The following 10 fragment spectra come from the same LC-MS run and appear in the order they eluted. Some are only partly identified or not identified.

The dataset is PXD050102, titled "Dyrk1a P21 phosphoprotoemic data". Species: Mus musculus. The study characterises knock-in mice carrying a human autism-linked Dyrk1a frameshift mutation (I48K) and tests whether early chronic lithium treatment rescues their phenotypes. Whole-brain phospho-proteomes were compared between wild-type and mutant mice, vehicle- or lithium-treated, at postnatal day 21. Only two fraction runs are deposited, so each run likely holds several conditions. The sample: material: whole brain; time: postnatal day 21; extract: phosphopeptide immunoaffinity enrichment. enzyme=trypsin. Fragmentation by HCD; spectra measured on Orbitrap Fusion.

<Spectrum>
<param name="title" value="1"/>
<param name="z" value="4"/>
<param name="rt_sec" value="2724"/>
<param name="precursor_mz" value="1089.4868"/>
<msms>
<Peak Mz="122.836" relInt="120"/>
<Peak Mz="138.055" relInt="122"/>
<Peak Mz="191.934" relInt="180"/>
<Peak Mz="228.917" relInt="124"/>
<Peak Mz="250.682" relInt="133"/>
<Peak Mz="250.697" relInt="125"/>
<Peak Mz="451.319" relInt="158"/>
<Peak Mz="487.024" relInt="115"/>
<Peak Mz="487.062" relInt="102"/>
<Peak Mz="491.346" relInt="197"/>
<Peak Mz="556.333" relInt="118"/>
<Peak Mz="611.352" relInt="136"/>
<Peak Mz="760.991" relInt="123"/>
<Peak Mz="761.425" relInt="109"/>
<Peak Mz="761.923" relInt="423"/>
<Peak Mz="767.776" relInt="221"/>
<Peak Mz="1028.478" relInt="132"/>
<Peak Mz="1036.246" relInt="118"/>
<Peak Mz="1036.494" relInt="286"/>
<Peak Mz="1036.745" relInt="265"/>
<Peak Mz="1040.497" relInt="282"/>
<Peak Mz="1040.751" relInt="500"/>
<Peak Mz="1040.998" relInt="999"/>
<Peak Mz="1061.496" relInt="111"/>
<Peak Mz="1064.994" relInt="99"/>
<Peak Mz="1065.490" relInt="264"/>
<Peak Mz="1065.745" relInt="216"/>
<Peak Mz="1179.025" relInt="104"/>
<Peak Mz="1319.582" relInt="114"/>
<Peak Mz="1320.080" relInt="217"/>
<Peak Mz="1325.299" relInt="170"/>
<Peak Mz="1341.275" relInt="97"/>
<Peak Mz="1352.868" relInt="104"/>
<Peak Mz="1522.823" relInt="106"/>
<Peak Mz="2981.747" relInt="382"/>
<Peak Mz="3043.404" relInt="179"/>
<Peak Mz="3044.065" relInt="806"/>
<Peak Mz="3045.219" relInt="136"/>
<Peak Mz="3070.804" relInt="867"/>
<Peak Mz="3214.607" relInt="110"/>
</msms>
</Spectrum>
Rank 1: [TMTpro]-K[TMTpro]AESSPNAEPSDEGNSREHS[Phospho]AGS[Phospho]C[Carbamidomethyl]TNFQC[Carbamidomethyl]K[TMTpro] as its M+1 isotope (confidence 5%) or [TMTpro]-K[TMTpro]AESSPNAEPSDEGNS[Phospho]REHS[Phospho]AGSC[Carbamidomethyl]TNFQC[Carbamidomethyl]K[TMTpro] as its M+1 isotope (confidence 5%) or [TMTpro]-K[TMTpro]AESSPNAEPS[Phospho]DEGNSREHS[Phospho]AGSC[Carbamidomethyl]TNFQC[Carbamidomethyl]K[TMTpro] as its M+1 isotope (confidence 5%) or [TMTpro]-K[TMTpro]AESSPNAEPSDEGNSREHS[Phospho]AGSC[Carbamidomethyl]T[Phospho]NFQC[Carbamidomethyl]K[TMTpro] as its M+1 isotope (confidence 5%) or anything else (confidence 80%)
Same sequence; the site is what is uncertain.
Neutral mass: 4353.918 Da (M+1 peak)
Fragment ions (first sequence): 761.923 -> b9²⁺, 451.319 -> y1, 611.352 -> y2, 556.333 -> b5²⁺, 1522.823 -> b9

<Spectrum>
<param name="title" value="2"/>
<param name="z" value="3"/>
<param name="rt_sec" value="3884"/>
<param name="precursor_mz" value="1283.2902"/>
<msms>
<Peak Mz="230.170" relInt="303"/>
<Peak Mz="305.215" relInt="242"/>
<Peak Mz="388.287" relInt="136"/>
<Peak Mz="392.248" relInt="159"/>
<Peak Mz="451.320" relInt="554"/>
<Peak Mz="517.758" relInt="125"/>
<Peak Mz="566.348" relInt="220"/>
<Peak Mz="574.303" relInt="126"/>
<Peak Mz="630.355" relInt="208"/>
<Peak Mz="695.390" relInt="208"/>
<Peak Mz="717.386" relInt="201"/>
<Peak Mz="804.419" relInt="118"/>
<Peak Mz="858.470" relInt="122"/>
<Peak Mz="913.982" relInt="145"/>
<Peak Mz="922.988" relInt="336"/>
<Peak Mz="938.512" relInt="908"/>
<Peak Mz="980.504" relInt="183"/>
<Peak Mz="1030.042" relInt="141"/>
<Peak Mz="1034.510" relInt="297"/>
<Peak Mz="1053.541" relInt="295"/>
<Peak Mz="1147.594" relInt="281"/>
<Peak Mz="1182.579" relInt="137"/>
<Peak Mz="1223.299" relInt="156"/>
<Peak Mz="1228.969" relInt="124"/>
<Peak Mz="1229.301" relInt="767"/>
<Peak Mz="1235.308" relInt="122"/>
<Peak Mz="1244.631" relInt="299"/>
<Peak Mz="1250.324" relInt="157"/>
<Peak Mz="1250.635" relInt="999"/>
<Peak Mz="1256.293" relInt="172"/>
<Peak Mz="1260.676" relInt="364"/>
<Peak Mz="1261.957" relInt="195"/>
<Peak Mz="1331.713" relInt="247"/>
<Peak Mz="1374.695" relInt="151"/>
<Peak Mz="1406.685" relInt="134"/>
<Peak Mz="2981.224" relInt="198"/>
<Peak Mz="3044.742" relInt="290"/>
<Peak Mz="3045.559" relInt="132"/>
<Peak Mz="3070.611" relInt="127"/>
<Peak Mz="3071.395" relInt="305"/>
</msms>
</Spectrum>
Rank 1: [TMTpro]-STHSSTELLASM[Oxidation]GS[Phospho]VDETK[TMTpro]EN[Deamidated]GSVEDK[TMTpro] (confidence 90%)
Protein match: BTB/POZ domain-containing protein 8 (Btbd8, D3YUB6)
Neutral mass: 3846.849 Da
Fragment ions: 1250.635 -> p-H3PO4³⁺, 938.512 -> y6, 451.320 -> y1, 1260.676 -> b9, 922.988 -> y11²⁺, 1034.510 -> b7, 1053.541 -> y7, 1147.594 -> b8, 1331.713 -> b10, 305.215 -> whole tag, 566.348 -> y2, 695.390 -> y3, 630.355 -> b3, 717.386 -> b4, 1261.957 -> p-CH4SO³⁺, 980.504 -> y12²⁺, 392.248 -> b1, 913.982 -> y11-H2O²⁺, 1030.042 -> y13²⁺, 1182.579 -> y8, 1406.685 -> b21-H3PO4²⁺, 574.303 -> b8²⁺, 517.758 -> b7²⁺, 858.470 -> y10²⁺, 804.419 -> b5

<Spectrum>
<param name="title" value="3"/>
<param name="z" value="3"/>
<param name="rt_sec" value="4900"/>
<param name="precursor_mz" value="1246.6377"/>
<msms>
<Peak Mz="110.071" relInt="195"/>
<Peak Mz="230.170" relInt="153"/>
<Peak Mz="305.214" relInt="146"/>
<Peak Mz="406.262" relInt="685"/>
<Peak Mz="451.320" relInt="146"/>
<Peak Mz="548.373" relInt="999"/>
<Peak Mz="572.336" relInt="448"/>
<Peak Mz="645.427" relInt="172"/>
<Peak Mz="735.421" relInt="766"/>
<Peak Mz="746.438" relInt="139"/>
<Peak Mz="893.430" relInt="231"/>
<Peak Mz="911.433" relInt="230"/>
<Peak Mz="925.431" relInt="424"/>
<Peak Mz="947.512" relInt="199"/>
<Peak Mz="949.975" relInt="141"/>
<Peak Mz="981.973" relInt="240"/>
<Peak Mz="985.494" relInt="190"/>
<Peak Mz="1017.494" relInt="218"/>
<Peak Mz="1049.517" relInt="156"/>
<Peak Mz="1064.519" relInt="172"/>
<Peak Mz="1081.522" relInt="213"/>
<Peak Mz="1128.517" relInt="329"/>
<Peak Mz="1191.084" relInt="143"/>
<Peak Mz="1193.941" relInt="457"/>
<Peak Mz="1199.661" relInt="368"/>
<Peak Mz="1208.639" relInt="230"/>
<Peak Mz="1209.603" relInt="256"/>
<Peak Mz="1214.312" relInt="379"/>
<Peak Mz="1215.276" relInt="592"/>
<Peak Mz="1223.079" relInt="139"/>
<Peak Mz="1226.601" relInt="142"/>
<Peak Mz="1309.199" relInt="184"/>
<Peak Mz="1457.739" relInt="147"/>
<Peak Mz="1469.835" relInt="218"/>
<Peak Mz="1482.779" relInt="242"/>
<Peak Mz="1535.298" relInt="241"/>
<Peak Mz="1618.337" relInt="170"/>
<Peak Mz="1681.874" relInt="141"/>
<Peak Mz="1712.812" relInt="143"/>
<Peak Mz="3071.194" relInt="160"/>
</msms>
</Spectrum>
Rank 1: [TMTpro]-TPS[Phospho]PPEEPSPLPSPTASPNHTLAPASPAPVRPR as its M+1 isotope (confidence 55%) or anything else (confidence 45%)
Neutral mass: 3736.891 Da (M+1 peak)
Fragment ions: 735.421 -> y14²⁺, 406.262 -> b1, 572.336 -> b3-H3PO4, 1469.835 -> y14, 110.071 -> immonium H, 305.214 -> whole tag

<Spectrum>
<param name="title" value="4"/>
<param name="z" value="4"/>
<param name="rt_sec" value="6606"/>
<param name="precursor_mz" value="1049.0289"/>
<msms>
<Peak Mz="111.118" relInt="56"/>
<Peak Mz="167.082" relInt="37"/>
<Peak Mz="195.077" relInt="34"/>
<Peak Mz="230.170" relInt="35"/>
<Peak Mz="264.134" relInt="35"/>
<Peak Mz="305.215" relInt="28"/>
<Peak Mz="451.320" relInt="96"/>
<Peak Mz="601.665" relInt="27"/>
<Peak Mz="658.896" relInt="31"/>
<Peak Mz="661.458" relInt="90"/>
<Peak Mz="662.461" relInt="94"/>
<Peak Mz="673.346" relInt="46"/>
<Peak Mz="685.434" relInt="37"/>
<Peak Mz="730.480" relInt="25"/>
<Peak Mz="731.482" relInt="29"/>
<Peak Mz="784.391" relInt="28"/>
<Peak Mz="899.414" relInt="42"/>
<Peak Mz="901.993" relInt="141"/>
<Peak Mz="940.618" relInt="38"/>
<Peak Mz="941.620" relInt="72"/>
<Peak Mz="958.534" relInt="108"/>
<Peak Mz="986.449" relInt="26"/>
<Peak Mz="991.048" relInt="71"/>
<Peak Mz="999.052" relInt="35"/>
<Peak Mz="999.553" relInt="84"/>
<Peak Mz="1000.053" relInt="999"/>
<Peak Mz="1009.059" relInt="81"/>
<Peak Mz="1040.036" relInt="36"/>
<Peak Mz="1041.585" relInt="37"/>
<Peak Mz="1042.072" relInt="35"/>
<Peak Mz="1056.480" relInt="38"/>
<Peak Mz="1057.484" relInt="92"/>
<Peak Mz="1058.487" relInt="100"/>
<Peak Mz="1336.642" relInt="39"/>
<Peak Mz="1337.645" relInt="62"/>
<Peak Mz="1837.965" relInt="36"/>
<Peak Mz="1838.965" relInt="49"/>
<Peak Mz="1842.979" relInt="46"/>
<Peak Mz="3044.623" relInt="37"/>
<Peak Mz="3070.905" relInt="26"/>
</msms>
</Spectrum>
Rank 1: [TMTpro]-VK[TMTpro]EVHDELEDLPS[Phospho]PPPPLS[Phospho]PPPTTS[Phospho]PHK[TMTpro] (confidence 70%) or [TMTpro]-VK[TMTpro]EVHDELEDLPS[Phospho]PPPPLS[Phospho]PPPTT[Phospho]SPHK[TMTpro] (confidence 10%) or [TMTpro]-VK[TMTpro]EVHDELEDLPS[Phospho]PPPPLS[Phospho]PPPT[Phospho]TSPHK[TMTpro] (confidence 10%) or anything else (confidence 10%)
Same sequence; the site is what is uncertain.
Protein match: Gephyrin (Gphn, Q8BUV3)
Neutral mass: 4192.086 Da
Fragment ions (first sequence): 901.993 -> b10²⁺, 958.534 -> b11²⁺, 451.320 -> y1, 673.346 -> y9²⁺, 685.434 -> y3, 658.896 -> b6²⁺, 305.215 -> whole tag, 601.665 -> b10³⁺

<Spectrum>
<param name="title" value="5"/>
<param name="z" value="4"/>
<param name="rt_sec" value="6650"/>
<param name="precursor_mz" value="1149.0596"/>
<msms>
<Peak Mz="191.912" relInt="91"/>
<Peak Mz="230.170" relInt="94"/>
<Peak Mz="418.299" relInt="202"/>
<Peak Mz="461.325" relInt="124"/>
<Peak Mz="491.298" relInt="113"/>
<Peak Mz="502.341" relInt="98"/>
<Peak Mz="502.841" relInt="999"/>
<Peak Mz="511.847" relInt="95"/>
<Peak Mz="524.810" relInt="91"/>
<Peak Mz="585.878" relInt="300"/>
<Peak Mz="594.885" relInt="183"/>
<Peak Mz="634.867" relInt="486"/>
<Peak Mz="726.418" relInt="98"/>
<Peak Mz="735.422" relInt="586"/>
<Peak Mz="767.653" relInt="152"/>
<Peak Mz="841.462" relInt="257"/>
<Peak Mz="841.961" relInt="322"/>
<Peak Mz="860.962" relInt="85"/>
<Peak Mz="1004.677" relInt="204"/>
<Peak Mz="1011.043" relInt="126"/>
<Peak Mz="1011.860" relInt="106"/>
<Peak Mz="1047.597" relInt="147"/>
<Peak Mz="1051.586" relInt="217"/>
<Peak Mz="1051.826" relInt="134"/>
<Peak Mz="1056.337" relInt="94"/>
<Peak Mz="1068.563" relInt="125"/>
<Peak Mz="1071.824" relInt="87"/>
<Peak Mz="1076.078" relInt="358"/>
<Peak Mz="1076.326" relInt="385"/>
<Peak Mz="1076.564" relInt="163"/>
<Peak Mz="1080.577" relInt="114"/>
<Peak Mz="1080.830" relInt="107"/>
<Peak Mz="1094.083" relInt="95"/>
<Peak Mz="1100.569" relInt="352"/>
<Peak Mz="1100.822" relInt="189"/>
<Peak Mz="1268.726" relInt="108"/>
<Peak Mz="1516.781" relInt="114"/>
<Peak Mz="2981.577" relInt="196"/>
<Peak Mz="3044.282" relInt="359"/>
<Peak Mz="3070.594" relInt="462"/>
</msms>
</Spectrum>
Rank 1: [TMTpro]-IAK[TMTpro]T[Phospho]PS[Phospho]PPEEPSPLPS[Phospho]PTAS[Phospho]PNHTLAPASPAPVRPR (confidence 10%) or [TMTpro]-IAK[TMTpro]T[Phospho]PS[Phospho]PPEEPS[Phospho]PLPS[Phospho]PTASPNHTLAPASPAPVRPR (confidence 10%) or [TMTpro]-IAK[TMTpro]T[Phospho]PS[Phospho]PPEEPS[Phospho]PLPSPTAS[Phospho]PNHTLAPASPAPVRPR (confidence 10%) or anything else (confidence 70%)
Same sequence; the site is what is uncertain.
Neutral mass: 4592.209 Da
Fragment ions (first sequence): 502.841 -> b4-H3PO4²⁺, 735.422 -> y14²⁺, 634.867 -> b6-H3PO4²⁺, 1004.677 -> b4-H3PO4, 418.299 -> b1, 1047.597 -> y10, 461.325 -> b3²⁺, 1516.781 -> y29-H3PO4²⁺, 1268.726 -> b6-H3PO4, 726.418 -> y14-H2O²⁺, 860.962 -> b10-H3PO4²⁺

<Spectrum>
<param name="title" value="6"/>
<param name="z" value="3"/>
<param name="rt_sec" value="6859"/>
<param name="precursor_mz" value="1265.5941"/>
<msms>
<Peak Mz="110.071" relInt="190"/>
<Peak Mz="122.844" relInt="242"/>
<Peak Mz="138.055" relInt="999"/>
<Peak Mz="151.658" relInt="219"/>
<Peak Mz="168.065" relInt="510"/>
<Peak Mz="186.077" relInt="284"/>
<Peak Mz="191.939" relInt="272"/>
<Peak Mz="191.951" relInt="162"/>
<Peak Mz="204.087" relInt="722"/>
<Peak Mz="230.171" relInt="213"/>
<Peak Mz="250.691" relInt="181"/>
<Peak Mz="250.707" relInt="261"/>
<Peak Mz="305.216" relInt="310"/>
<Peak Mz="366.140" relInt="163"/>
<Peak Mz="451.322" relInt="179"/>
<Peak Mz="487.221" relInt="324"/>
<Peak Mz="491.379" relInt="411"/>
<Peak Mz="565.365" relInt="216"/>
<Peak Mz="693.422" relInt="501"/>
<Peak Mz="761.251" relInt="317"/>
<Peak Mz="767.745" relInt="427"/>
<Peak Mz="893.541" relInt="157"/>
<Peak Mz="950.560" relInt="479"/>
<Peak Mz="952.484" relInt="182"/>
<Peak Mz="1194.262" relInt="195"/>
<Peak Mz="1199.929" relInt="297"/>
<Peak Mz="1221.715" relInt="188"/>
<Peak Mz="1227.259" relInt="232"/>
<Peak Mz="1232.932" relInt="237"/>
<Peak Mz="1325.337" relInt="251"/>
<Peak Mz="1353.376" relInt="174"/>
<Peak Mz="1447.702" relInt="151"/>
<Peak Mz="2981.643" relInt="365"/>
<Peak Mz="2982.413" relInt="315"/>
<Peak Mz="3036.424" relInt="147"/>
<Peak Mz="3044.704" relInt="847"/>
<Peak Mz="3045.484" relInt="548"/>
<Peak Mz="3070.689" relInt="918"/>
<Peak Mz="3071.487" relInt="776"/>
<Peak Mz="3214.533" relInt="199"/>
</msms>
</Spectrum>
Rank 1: [TMTpro]-STSVSGEIY[Phospho]TLEHNDGS[Phospho]QSDTAVGTVGAGGK[TMTpro] as its M+2 isotope (confidence 10%) or [TMTpro]-STSVSGEIYT[Phospho]LEHNDGS[Phospho]QSDTAVGTVGAGGK[TMTpro] as its M+2 isotope (confidence 5%) or [TMTpro]-STSVSGEIY[Phospho]TLEHNDGSQS[Phospho]DTAVGTVGAGGK[TMTpro] as its M+2 isotope (confidence 5%) or [TMTpro]-STSVSGEIY[Phospho]T[Phospho]LEHNDGSQSDTAVGTVGAGGK[TMTpro] as its M+2 isotope (confidence 5%) or anything else (confidence 75%)
Same sequence; the site is what is uncertain.
Neutral mass: 3793.760 Da (M+2 peak)
Fragment ions (first sequence): 693.422 -> y5, 950.560 -> y8, 305.216 -> whole tag, 565.365 -> y3, 110.071 -> immonium H, 1221.715 -> y11, 952.484 -> b7, 451.322 -> y1, 893.541 -> y7

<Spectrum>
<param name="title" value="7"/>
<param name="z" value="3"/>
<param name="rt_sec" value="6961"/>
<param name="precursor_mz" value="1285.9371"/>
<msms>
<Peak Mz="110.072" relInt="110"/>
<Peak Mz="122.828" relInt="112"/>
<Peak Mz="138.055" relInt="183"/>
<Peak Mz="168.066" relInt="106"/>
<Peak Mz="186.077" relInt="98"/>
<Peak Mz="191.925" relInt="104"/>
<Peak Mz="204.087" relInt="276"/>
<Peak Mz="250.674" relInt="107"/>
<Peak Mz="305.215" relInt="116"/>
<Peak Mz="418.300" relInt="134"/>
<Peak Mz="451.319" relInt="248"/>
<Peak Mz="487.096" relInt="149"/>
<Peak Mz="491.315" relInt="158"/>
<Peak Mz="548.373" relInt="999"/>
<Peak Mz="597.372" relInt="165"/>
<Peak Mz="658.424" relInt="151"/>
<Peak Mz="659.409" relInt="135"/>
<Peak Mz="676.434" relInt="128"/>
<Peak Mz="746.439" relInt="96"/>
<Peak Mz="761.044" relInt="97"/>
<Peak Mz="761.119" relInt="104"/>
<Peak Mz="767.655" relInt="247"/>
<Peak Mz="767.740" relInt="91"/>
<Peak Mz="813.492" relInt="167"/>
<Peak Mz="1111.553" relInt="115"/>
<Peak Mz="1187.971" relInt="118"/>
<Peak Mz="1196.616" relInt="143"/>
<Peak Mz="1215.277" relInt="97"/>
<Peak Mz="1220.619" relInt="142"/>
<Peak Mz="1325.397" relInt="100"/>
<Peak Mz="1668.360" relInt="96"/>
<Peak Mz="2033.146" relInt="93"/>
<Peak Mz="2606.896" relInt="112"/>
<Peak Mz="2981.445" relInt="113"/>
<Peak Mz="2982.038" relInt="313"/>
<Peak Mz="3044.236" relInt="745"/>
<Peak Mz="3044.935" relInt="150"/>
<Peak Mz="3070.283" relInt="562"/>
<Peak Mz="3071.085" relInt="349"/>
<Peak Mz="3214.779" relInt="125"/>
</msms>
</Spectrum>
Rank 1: [TMTpro]-LTESM[Oxidation]TNVLEGDS[Phospho]MDQDVES[Phospho]PVAIHQPK[TMTpro] as its M+1 isotope (confidence 75%) or anything else (confidence 25%)
Neutral mass: 3854.789 Da (M+1 peak)
Fragment ions: 548.373 -> y2, 451.319 -> y1, 813.492 -> y4, 597.372 -> y8²⁺, 658.424 -> y3-H2O, 1196.616 -> b8, 659.409 -> y3-NH3, 418.300 -> b1, 676.434 -> y3, 305.215 -> whole tag, 110.072 -> immonium H

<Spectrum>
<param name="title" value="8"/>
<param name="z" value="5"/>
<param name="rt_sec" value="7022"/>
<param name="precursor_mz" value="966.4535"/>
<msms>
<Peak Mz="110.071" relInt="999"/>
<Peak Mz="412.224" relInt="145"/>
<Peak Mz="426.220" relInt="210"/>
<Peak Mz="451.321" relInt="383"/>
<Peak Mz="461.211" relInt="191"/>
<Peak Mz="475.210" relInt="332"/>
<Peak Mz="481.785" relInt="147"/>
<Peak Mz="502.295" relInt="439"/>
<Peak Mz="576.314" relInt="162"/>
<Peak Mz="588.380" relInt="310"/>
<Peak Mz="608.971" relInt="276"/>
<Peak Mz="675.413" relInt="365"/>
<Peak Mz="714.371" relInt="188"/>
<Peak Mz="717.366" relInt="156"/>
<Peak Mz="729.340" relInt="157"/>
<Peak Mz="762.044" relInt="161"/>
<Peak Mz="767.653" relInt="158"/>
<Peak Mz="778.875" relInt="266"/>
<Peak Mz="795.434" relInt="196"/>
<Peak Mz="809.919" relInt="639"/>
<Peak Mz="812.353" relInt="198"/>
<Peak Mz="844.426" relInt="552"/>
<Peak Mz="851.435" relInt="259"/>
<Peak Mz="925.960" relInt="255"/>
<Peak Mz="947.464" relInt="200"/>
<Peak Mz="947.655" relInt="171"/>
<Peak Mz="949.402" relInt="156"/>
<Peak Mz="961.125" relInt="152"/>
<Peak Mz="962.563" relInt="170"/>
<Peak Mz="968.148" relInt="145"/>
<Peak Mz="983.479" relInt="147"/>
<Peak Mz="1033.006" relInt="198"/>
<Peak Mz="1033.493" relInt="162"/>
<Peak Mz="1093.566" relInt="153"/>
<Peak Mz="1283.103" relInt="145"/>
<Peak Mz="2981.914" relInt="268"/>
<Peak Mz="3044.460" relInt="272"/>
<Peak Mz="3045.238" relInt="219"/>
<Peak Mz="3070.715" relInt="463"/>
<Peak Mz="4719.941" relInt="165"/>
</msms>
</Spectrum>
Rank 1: [TMTpro]-QS[Phospho]PDHPTLGASVLHITENGPTEVDYS[Phospho]PSDIQDSSLSHK[TMTpro] as its M+1 isotope (confidence 20%) or [TMTpro]-QS[Phospho]PDHPTLGASVLHITEN[Deamidated]GPTEVDY[Phospho]SPSDIQDSSLSHK[TMTpro] (confidence 10%) or [TMTpro]-QS[Phospho]PDHPTLGAS[Phospho]VLHITENGPTEVDYSPSDIQDSSLSHK[TMTpro] as its M+1 isotope (confidence 5%) or [TMTpro]-QS[Phospho]PDHPTLGASVLHITENGPTEVDYSPS[Phospho]DIQDSSLSHK[TMTpro] as its M+1 isotope (confidence 5%) or anything else (confidence 60%)
Neutral mass: 4827.231 Da (M+1 peak)
Fragment ions (first sequence): 110.071 -> immonium H, 844.426 -> b13²⁺, 502.295 -> b2-H3PO4, 451.321 -> y1, 675.413 -> y3, 475.210 -> b5²⁺, 588.380 -> y2, 608.971 -> b14³⁺, 778.875 -> b12-H2O²⁺, 851.435 -> b5-H3PO4, 426.220 -> b5-H3PO4²⁺, 812.353 -> b4, 795.434 -> b13-H3PO4²⁺, 714.371 -> b4-H3PO4, 962.563 -> y6, 729.340 -> b11-H2O²⁺, 481.785 -> y6²⁺

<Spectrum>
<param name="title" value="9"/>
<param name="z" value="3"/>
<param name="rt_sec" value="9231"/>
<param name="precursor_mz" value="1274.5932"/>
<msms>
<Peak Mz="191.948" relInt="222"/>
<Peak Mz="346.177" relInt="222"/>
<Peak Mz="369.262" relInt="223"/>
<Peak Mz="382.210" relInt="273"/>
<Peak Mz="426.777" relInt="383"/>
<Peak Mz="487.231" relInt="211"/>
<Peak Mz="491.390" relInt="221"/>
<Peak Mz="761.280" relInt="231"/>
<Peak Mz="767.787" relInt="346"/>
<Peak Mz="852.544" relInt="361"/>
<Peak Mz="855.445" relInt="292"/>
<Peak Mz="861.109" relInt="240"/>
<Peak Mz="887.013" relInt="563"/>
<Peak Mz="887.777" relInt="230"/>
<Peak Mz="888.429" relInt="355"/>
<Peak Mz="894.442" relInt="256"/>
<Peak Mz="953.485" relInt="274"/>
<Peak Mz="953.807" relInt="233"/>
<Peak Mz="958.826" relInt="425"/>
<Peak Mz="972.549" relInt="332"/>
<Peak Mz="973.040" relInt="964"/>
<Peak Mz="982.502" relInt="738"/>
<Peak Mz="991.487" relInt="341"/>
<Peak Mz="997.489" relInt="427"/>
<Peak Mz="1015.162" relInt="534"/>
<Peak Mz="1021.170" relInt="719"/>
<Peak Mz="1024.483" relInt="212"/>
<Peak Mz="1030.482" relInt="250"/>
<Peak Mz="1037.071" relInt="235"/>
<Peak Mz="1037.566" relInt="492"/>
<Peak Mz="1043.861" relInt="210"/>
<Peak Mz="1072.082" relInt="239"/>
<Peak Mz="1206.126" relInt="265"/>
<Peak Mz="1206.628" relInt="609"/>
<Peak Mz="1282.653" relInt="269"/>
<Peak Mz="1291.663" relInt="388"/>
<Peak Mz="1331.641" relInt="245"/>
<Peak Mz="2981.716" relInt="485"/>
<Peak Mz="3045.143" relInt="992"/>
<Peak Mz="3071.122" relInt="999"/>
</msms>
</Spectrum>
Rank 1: [TMTpro]-K[TMTpro]DK[TMTpro]EETEGNESSEATS[Phospho]PVNAIY[Phospho]S[Phospho]LA (confidence 10%) or [TMTpro]-K[TMTpro]DK[TMTpro]EETEGNESS[Phospho]EATS[Phospho]PVNAIYS[Phospho]LA (confidence 10%) or [TMTpro]-K[TMTpro]DK[TMTpro]EETEGNES[Phospho]SEATS[Phospho]PVNAIYS[Phospho]LA (confidence 5%) or [TMTpro]-K[TMTpro]DK[TMTpro]EETEGNESSEAT[Phospho]S[Phospho]PVNAIYS[Phospho]LA (confidence 5%) or anything else (confidence 70%)
Same sequence; the site is what is uncertain.
Neutral mass: 3820.758 Da
Fragment ions (first sequence): 887.013 -> b7²⁺, 1037.566 -> b10²⁺ iso1, 426.777 -> b2²⁺, 852.544 -> b2, 972.549 -> b9²⁺, 1072.082 -> b11-NH3²⁺, 1037.071 -> b10²⁺, 369.262 -> b1²⁺

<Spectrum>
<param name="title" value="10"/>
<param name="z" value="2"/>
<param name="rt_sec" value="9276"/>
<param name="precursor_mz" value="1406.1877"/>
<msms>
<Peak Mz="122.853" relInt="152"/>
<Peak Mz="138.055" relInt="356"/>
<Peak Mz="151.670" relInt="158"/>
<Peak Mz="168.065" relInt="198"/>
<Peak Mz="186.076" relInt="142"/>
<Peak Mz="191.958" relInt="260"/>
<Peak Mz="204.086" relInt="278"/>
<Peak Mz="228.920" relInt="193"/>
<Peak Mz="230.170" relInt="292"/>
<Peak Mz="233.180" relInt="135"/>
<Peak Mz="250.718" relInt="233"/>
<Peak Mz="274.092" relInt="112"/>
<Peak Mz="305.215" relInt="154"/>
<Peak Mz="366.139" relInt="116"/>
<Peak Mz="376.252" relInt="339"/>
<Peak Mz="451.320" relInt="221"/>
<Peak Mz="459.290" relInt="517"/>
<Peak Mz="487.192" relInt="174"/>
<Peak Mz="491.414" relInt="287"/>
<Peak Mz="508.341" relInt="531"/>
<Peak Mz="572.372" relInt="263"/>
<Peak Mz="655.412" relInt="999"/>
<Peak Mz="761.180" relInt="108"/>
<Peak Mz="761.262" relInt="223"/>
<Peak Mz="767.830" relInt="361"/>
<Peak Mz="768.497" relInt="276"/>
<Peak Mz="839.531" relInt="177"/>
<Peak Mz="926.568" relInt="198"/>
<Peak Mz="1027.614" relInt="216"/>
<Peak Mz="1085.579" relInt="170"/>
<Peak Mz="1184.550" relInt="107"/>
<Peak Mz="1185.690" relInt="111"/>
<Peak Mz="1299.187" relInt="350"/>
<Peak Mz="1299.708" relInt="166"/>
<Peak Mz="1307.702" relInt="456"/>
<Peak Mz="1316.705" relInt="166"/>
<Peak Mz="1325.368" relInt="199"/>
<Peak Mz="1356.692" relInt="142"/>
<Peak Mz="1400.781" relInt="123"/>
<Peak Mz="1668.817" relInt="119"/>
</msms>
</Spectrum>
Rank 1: [TMTpro]-AT[Phospho]LS[Phospho]DSEIETNSATSAIFGK[TMTpro] as its M+1 isotope (confidence 55%) or [TMTpro]-AT[Phospho]LSDS[Phospho]EIETNSATSAIFGK[TMTpro] as its M+1 isotope (confidence 40%)
Same sequence; the site is what is uncertain.
Protein match: MAP kinase-activating death domain protein (Madd, Q80U28)
Neutral mass: 2810.361 Da (M+1 peak)
Fragment ions (first sequence): 655.412 -> y3, 508.341 -> y2, 459.290 -> b2-H3PO4, 376.252 -> b1, 768.497 -> y4, 572.372 -> b3-H3PO4, 451.320 -> y1, 1027.614 -> y7, 926.568 -> y6, 839.531 -> y5, 1299.708 -> y10, 305.215 -> whole tag, 1356.692 -> p-H3PO4²⁺, 1400.781 -> y11, 1185.690 -> y9